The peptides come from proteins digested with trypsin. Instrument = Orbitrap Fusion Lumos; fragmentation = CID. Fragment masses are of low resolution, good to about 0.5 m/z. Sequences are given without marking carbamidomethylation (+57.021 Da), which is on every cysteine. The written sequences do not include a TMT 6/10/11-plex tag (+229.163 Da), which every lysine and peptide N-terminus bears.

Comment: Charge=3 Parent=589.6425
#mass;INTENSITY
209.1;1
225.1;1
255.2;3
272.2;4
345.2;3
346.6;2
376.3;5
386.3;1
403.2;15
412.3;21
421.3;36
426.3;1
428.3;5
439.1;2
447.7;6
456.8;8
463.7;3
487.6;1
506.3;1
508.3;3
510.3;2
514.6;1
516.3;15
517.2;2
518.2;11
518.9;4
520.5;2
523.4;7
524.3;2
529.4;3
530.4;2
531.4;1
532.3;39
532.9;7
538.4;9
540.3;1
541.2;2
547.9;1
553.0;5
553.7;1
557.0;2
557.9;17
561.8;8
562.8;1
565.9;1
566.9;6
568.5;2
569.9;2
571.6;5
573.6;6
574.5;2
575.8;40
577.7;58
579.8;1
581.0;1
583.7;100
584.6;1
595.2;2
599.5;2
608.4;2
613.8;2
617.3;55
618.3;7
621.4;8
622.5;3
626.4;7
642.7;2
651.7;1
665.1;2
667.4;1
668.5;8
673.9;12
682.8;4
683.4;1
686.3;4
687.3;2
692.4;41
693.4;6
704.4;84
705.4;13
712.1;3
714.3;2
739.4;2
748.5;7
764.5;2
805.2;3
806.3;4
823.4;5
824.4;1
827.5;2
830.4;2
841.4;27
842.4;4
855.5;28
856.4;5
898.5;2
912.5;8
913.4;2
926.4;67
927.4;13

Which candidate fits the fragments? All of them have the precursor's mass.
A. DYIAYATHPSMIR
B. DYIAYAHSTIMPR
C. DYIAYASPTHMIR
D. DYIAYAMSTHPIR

Answer B: DYIAYAHSTIMPR. Series b and y, matched ions: 14 for A, 23 for B, 13 for C and 13 for D.

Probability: 0.99
Matched peaks:
  272.2 y2
  345.2 b1
  403.2 y3
  412.3 y7-18^2
  421.3 y7^2
  456.8 y8^2
  508.3 b2
  516.3 y4
  517.2 y4 iso1
  532.3 b7^2
  538.4 y9^2
  575.8 b8^2
  583.7 precursor-18^3
  617.3 y5
  618.3 y5 iso1
  621.4 b3
  622.5 b3 iso1
  626.4 b9^2
  673.9 b10-18^2
  682.8 b10^2
  692.4 b4
  693.4 b4 iso1
  704.4 y6
  705.4 y6 iso1
  748.5 b11^2
  823.4 y7-18
  824.4 y7-18 iso1
  841.4 y7
  842.4 y7 iso1
  855.5 b5
  856.4 b5 iso1
  912.5 y8
  913.4 y8 iso1
  926.4 b6
  927.4 b6 iso1